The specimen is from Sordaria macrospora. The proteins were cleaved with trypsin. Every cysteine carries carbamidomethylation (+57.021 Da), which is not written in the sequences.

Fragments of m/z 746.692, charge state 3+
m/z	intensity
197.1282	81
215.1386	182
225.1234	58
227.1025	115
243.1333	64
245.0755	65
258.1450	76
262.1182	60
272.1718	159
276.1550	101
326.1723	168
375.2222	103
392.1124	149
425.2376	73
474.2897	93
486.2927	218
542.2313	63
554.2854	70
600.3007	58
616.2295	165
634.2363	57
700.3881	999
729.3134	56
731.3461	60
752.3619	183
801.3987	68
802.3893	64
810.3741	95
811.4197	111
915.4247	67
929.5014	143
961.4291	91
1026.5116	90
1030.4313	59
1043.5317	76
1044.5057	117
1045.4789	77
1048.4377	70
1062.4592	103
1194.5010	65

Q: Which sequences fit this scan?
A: ELDEM(+15.99)LETAFNTQPEVVEK [0.90]

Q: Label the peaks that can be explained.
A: {"a2+": 215.1386, "b2-H2O+": 225.1234, "internal PE": 227.1025, "b2+": 243.1333, "internal DE": 245.0755, "y2-H2O+": 258.1450, "internal FN": 262.1182, "y2+": 276.1550, "internal PEV": 326.1723, "y3+": 375.2222, "internal DEM(+15.99)": 392.1124, "internal PEVV": 425.2376, "y4+": 474.2897, "b5-H2O+": 616.2295, "b5+": 634.2363, "y6+": 700.3881, "b6-H2O+": 729.3134, "y7-NH3+": 811.4197, "y9-NH3+": 1026.5116, "b9-H2O+": 1030.4313, "y9+": 1043.5317, "b9+": 1048.4377}

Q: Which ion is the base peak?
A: m/z 700.3881 is labelled y6+, which refers to the last 6 residues (PEVVEK), charge 1+.

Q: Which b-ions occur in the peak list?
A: b2, b5 and b9.